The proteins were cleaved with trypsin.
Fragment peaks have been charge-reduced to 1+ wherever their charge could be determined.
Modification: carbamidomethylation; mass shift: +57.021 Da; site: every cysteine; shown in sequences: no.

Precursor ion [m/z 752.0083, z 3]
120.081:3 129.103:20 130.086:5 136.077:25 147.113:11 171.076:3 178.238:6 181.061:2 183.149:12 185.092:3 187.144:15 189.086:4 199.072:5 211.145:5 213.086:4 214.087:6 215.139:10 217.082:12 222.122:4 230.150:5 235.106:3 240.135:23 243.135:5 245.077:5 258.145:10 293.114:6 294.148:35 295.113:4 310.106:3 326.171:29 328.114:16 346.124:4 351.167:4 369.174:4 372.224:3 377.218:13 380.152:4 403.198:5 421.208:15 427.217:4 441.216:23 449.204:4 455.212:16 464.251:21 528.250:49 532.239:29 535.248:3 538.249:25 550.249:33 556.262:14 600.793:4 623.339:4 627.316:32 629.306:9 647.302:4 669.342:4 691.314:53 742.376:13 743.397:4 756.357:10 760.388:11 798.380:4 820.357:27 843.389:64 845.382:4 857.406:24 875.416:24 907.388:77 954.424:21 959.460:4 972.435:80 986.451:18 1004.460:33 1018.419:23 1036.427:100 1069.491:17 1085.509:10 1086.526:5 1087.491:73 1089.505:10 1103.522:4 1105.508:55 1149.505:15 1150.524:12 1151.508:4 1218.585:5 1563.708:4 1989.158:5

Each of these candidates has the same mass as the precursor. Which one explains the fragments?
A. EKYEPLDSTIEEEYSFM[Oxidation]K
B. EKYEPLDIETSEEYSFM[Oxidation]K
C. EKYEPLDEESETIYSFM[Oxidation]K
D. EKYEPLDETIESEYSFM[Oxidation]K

Which one? D, EKYEPLDETIESEYSFM[Oxidation]K. The b and y ions that match come to 14 for A, 16 for B, 14 for C and 19 for D.

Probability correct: 0.99
Interpreted peaks: 1036.427: y8+ | 972.435: b16-NH3++ | 907.388: y7+ | 1087.491: b9-H2O+ | 843.389: y7-CH4SO+ | 1105.508: b9+ | 691.314: y5+ | 528.250: y4+ | 294.148: y2+ | 1004.460: b8+ | 550.249: b4+ | 627.316: y5-CH4SO+ | 532.239: b4-H2O+ | 326.171: int(PLD) | 820.357: y6+ | 136.077: immonium Y | 875.416: b7+ | 857.406: b7-H2O+ | 240.135: b2-H2O+ | 1018.419: y8-H2O+ | 441.216: y3+ | 464.251: y4-CH4SO+ | 129.103: y1-H2O+ | 986.451: b8-H2O+ | 455.212: int(EPLD) | 328.114: int(DET-H2O) | 1149.505: y9+ | 421.208: b3+ | 187.144: int(TI-CO) | 556.262: int(PLDET) | 742.376: b6-H2O+ | 377.218: y3-CH4SO+ | 183.149: int(PL-CO) | 217.082: int(ES) | 760.388: b6+ | 147.113: y1+ | 215.139: int(TI) | 756.357: y6-CH4SO+ | 258.145: b2+ | 293.114: int(YE) | 243.135: int(IE) | 245.077: int(DE) | 130.086: y1-NH3+ | 199.072: int(ES-H2O) | 230.150: a2+ | 211.145: int(PL) | 1218.585: b10+ | 403.198: b3-H2O+ | 1563.708: b13+ | 295.113: int(FM[Oxidation]) | 600.793: b10-H2O++ | 346.124: int(DET) | 647.302: b5+ | 189.086: int(ES-CO) | 669.342: int(PLDETI) | 120.081: immonium F | 235.106: int(SF)